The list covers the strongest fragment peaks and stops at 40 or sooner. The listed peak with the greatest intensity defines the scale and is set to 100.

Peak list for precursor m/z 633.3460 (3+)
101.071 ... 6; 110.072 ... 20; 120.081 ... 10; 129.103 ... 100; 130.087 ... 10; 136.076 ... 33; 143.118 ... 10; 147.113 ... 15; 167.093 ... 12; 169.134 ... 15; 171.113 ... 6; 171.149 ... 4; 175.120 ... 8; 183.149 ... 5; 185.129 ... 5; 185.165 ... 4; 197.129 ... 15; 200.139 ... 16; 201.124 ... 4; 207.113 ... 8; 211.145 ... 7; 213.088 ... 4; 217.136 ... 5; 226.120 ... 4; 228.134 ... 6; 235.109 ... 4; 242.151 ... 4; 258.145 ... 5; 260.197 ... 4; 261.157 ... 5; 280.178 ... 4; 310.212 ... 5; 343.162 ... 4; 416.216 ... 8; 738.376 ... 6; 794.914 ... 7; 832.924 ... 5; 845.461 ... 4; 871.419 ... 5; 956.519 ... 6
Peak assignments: y1-18 (129.103); y1 (147.113); y1-17 (130.087); y4-17 (416.216); y15^2+ (794.914); b2 (211.145); y14^2+ (738.376); imm(Q) (101.071); a2 (183.149); b3 (310.212); y2 (261.157)
Rank 1: IPVIAVDSDKN[+0.9840]QLATANK [low] or IPVIAVDSDKNQ[+0.9840]LATANK [very low] or IPVIAVDSDKNQLATAN[+0.9840]K [very low]
Protein match: Peroxisomal bifunctional enzyme (EHHADH, Q08426)
Location: 321-338
Protein's organism: Homo sapiens

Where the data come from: The specimen is from Homo sapiens. The sample: material: liver tissue; method: LC-MS/MS, Q Exactive HF. The protein sample was treated with trypsin for digestion. The fragments were produced by HCD.